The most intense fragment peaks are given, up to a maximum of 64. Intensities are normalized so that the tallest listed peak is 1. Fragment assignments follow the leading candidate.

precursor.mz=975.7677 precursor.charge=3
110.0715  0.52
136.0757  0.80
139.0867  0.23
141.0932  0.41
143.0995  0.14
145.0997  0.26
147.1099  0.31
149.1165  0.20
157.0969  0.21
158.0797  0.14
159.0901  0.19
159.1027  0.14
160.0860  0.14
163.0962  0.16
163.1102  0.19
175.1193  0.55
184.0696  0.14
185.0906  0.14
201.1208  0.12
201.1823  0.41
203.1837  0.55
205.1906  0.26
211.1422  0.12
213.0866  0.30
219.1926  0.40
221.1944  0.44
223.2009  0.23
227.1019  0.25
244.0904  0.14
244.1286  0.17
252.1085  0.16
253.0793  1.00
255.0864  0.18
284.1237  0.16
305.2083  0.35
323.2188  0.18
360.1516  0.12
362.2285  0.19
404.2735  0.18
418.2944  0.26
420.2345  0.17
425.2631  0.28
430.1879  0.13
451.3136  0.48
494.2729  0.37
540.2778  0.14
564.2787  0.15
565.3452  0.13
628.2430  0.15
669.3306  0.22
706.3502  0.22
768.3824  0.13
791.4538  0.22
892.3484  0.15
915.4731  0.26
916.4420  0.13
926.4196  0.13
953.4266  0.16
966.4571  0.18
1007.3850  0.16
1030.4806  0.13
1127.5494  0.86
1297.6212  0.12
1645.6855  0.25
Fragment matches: 1127.55 y9; 136.08 immonium Y; 175.12 y1; 110.07 immonium H; 425.26 y3; 915.47 y7; 669.33 y5; 1007.39 b8; 252.11 b2; 564.28 y9++; 628.24 b5; 892.35 b7; 1030.48 y8
Suggested sequence: HNNDFTYDQTNYDGLPDFVEDLHR
Confidence: 0.90
Chemical formula: C128H177N35O45
Intensity explained: 27%
Bonds covered: 10 of 23
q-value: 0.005
Source protein: Putative lysosomal alpha-glucosidase-like (C7M84_015580, A0A423SQ98)
Residues: 84-107
Organism: Penaeus vannamei
Order not shown by the fragments: H1-N2, N3-F5, T6-Y7, Q9-L15, F18-V19, E20-D21, L22-H23

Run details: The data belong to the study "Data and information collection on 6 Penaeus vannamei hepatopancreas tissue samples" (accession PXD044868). The sample was obtained from Penaeus vannamei. Conditions of this sample: material: hepatopancreas; treatment: white spot syndrome virus infection; time: 12 h post infection. The protein sample was treated with trypsin for digestion. Mass spectrometer used: Q Exactive HF.